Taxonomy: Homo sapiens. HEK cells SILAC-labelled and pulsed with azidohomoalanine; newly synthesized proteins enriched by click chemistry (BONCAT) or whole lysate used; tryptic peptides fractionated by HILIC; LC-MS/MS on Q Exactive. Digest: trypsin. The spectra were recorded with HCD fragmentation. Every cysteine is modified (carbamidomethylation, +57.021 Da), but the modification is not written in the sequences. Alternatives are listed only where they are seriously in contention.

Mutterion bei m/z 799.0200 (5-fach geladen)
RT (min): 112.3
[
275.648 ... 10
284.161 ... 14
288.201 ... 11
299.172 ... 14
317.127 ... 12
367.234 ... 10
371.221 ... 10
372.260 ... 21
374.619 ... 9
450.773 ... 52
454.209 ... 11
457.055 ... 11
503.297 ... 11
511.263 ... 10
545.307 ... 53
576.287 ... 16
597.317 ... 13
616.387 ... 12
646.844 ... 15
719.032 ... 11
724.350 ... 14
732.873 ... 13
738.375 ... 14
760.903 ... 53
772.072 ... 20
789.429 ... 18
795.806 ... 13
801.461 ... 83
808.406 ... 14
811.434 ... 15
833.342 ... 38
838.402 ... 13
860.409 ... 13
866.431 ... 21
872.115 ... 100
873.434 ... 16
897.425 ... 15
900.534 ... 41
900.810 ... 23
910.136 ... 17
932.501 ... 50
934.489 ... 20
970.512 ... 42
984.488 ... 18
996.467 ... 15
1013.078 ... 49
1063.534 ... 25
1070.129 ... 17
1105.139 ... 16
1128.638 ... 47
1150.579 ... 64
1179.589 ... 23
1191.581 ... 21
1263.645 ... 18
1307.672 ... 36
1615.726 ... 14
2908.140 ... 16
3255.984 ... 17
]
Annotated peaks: y3 = 372.26 | y4 = 503.30 | y5 = 616.39 | y7 = 801.46 | y8 = 932.50 | y9 = 1063.53 | y10 = 1150.58 | y11 = 1263.65 | b11^2+ = 646.84 | b13^2+ = 760.90 | b21^3+ = 772.07 | b24^2+ = 1307.67 | b24^3+ = 872.12 | GQL internal = 299.17 | MGQ internal = 317.13
Ranking:
#1 KEIIQDVTLHDLDVANARPQGGQDILSMMGQLMKPK selected as M+1: 0.90
Mods: none | Formula: C171H289N49O54S3 | Bonds covered: 12 of 35 | Residues whose order the peaks leave open: K1-D11, L12-D13, V14-G21, G22-D24, G30-Q31, K34-K36